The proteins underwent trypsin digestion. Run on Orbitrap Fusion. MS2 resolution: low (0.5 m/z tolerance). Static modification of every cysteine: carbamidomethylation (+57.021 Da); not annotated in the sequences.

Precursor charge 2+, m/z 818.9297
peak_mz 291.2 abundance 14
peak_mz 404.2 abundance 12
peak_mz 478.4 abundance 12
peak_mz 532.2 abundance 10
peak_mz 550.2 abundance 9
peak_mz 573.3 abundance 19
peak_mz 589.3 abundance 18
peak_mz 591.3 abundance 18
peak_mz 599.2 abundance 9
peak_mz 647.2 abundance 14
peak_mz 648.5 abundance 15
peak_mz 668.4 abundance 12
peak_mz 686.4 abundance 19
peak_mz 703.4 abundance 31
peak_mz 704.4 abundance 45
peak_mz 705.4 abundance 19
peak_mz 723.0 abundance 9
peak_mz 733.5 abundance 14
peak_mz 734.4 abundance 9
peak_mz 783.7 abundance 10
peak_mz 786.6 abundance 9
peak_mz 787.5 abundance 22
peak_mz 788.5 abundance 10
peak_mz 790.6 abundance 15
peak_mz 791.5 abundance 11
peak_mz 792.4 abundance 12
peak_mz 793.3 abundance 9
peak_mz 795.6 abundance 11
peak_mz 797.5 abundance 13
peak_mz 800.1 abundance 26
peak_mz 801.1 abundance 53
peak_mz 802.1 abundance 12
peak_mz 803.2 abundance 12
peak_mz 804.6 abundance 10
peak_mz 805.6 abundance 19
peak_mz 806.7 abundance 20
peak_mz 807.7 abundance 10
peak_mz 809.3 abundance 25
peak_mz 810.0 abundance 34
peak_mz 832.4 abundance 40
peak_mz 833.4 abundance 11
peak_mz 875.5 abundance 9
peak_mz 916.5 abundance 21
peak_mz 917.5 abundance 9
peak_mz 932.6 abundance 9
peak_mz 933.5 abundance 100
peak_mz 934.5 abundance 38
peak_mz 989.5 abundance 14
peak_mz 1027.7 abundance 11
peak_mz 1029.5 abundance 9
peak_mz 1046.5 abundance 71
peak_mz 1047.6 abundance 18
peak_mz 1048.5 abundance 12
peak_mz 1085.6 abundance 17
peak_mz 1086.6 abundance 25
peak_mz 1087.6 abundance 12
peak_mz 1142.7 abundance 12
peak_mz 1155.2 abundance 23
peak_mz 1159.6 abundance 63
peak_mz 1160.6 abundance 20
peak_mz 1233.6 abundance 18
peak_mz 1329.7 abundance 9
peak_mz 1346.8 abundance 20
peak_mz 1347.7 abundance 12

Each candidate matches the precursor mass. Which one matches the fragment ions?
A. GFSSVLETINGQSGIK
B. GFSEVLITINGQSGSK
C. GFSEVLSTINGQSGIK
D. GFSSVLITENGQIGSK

Answer: D
A count of matched b and y ions gives 13 for A, 3 for B, 9 for C and 17 for D.

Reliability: 99%
Ion assignments:
- y(9), 933.5
- y(10), 1046.5
- y(11), 1159.6
- b(7), 704.4
- y(8), 832.4
- parent-H2O++, 810.0
- y(7), 703.4
- b(8)-H2O, 787.5
- b(9)-H2O or y(9)-NH3, 916.5
- y(11) isotope, 1160.6
- b(13), 1346.8
- b(7)-H2O, 686.4
- b(6)-H2O, 573.3
- b(8), 805.6
- b(7) isotope, 705.4
- y(6), 589.3
- b(6), 591.3
- y(10) isotope, 1047.6
- b(12), 1233.6
- y(15)++, 790.6
- y(3), 291.2
- b(5), 478.4
- y(11)-NH3, 1142.7
- b(13) isotope, 1347.7
- y(4), 404.2
- y(8) isotope, 833.4
- b(8)-H2O isotope, 788.5
- y(5), 532.2
- b(13)-NH3, 1329.7
- y(10)-NH3, 1029.5